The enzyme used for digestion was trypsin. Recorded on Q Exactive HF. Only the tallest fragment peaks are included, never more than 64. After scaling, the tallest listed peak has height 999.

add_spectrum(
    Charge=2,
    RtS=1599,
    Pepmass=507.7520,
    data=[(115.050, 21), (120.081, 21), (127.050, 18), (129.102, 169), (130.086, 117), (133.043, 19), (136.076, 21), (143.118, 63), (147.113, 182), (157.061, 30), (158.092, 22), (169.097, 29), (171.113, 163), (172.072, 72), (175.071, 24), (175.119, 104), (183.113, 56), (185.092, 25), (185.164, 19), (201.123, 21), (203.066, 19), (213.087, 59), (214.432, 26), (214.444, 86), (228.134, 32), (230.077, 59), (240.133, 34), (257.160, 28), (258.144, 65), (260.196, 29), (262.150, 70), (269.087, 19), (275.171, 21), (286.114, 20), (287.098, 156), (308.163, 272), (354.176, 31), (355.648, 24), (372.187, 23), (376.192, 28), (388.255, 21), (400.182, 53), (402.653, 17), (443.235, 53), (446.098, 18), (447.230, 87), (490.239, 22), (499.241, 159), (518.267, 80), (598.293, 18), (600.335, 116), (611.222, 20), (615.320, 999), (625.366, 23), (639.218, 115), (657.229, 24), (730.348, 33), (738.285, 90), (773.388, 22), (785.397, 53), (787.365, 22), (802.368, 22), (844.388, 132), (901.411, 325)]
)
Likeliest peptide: LGGGDPAANSR
Probability correct: 0.99
Calculated mass: 1013.4890 Da
Mass error: +0.4 ppm
Bond coverage: 10 of 10
Neutral mass: 1013.489 Da
Order not fixed by the main ion series: none
Peak annotations: {"internal-GG": 115.050, "a2": 143.118, "y1-NH3": 158.092, "internal-PA": 169.097, "b2": 171.113, "internal-GGG": 172.072, "y1": 175.119, "internal-DP-CO": 185.092, "internal-DP": 213.087, "b3": 228.134, "internal-GGD": 230.077, "internal-PAA": 240.133, "y2": 262.150, "internal-GGGD": 287.098, "y6++": 308.163, "internal-PAAN": 354.176, "a5": 372.187, "y3": 376.192, "b5": 400.182, "y4": 447.230, "precursor-NH3++": 499.241, "y5": 518.267, "y6-NH3": 598.293, "y6": 615.320, "y7": 730.348, "y8": 787.365, "y9": 844.388, "y10": 901.411}